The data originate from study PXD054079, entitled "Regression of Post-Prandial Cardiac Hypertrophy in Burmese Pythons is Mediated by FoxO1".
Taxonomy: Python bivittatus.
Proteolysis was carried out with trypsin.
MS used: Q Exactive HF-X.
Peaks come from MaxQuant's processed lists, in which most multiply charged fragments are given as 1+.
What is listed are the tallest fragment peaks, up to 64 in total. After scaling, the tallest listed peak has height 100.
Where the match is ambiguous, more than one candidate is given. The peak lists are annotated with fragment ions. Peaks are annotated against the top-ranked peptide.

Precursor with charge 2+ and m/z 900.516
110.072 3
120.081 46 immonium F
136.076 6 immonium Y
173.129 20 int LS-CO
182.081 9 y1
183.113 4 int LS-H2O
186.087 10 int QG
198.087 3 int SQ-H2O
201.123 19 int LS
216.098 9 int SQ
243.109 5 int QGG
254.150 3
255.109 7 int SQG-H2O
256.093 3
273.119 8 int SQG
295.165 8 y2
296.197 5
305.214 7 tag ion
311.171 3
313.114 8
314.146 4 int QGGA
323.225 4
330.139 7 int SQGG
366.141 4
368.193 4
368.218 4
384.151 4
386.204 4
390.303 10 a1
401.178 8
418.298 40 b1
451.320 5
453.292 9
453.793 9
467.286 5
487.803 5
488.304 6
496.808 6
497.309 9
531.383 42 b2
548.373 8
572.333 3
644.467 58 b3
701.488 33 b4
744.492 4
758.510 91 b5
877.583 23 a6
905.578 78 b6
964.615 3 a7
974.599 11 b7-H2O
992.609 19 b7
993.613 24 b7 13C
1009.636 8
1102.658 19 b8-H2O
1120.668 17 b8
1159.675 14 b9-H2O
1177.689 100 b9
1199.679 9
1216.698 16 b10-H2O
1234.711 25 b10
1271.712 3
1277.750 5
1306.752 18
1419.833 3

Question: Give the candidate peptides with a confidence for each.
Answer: {"[TMTpro]-IILGGFSQGGALSLY": "99%"}

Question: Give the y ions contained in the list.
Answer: y1 and y2.

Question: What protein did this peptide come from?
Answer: palmitoyl-protein hydrolase (LYPLA2, A0A9F2QYA3), residues 116 to 130; it is shared, with other genes numbering 1.